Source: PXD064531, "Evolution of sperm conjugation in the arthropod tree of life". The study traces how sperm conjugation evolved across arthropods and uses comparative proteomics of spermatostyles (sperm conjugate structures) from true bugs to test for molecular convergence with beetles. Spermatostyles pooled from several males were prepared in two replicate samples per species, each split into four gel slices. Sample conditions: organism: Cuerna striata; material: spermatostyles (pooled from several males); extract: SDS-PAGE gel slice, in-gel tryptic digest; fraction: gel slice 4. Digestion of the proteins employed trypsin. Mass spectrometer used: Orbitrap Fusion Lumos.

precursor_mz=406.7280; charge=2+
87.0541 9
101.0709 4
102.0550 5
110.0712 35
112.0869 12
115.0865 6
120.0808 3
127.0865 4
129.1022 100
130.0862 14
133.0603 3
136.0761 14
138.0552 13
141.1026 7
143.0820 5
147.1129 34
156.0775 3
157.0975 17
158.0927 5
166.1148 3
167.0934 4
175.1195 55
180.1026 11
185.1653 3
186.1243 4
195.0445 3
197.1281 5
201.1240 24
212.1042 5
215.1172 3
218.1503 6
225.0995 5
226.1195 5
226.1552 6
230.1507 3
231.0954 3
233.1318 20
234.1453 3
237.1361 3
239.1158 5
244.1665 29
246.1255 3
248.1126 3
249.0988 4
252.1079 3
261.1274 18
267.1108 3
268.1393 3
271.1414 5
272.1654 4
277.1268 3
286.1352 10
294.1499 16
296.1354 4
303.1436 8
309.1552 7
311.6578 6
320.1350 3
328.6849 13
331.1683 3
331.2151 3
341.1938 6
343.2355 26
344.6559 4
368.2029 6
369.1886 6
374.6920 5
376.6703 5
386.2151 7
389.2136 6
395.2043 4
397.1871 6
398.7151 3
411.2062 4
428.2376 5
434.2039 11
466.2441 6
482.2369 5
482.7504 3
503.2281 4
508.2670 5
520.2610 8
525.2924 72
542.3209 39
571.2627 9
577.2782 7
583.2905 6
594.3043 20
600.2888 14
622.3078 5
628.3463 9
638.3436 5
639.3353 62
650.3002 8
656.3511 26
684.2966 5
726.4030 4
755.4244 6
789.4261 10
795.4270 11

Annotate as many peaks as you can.
mz,ion
175.1195,y1+
331.2151,y2+
542.3209,y4+
656.3511,y5+
328.6849,y5++
755.4244,y6+
157.0975,b2+
271.1414,b3+
482.2369,b5+
638.3436,b6+
158.0927,y1-NH3+
428.2376,y3-NH3+
525.2924,y4-NH3+
639.3353,y5-NH3+
129.1022,a2+
368.2029,internal PNR
87.0541,imm. N
112.0869,imm. R-NH3

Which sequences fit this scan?
GVNPNRR, probability 98%

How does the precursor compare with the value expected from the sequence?
The m/z calculates to 406.7279, so the error is +0.2 ppm.

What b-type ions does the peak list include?
b2, b3, b5 and b6.

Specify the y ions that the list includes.
y1, y2, y4, y5 and y6.